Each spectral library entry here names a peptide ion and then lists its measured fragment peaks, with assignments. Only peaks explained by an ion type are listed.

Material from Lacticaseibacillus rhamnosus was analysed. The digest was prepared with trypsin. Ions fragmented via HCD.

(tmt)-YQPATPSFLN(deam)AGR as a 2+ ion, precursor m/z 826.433
[
175.119 ... 40% y1
230.170 ... 72% whole tag
303.178 ... 100% y3
393.234 ... 28% b1
418.204 ... 24% y4
493.297 ... 9% a2
521.294 ... 33% b2
689.381 ... 11% b4
790.430 ... 21% b5
817.917 ... 18% parent-17^2
1131.579 ... 26% y11
1349.693 ... 21% b10
]
Assignment confidence: 99%

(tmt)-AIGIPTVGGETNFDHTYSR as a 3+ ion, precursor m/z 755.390
[
230.171 ... 18% whole tag
425.214 ... 11% y3
471.312 ... 42% b3
584.397 ... 100% b4
663.322 ... 23% y5
764.486 ... 17% b6-18
778.346 ... 14% y6
782.499 ... 17% b6
925.409 ... 11% y7
1039.460 ... 15% y8
1140.521 ... 12% y9
1383.598 ... 22% y12
]
Assignment confidence: 99%